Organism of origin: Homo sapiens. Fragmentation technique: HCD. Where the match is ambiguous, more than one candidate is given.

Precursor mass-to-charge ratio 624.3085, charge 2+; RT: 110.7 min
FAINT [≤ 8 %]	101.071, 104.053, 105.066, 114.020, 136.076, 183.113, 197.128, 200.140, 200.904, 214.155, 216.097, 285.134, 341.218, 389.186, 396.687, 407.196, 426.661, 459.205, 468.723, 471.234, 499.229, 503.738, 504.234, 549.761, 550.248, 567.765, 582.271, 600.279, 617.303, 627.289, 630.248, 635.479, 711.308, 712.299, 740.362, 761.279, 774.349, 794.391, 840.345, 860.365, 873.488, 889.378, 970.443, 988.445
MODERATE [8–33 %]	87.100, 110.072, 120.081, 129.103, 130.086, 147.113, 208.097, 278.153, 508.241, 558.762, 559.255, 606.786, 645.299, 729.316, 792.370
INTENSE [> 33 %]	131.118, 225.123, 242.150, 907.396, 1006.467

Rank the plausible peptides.
LQVDFHTEMK, very strong, 99%

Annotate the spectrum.
| m/z | ion |
|---|---|
| 147.11 | y1 |
| 278.15 | y2 |
| 407.20 | y3 |
| 508.24 | y4 |
| 645.30 | y5 |
| 792.37 | y6 |
| 396.69 | y6++ |
| 907.40 | y7 |
| 1006.47 | y8 |
| 503.74 | y8++ |
| 567.77 | y9++ |
| 242.15 | b2 |
| 341.22 | b3 |
| 129.10 | y1-H2O |
| 130.09 | y1-NH3 |
| 389.19 | y3-H2O |
| 627.29 | y5-H2O |
| 889.38 | y7-H2O |
| 988.45 | y8-H2O |
| 558.76 | y9-H2O++ |
| 559.26 | y9-NH3++ |
| 225.12 | b2-NH3 |
| 214.16 | a2 |
| 285.13 | internal FH |
| 499.23 | internal VDFH |
| 101.07 | immonium Q |
| 104.05 | immonium M |
| 110.07 | immonium H |
| 120.08 | immonium F |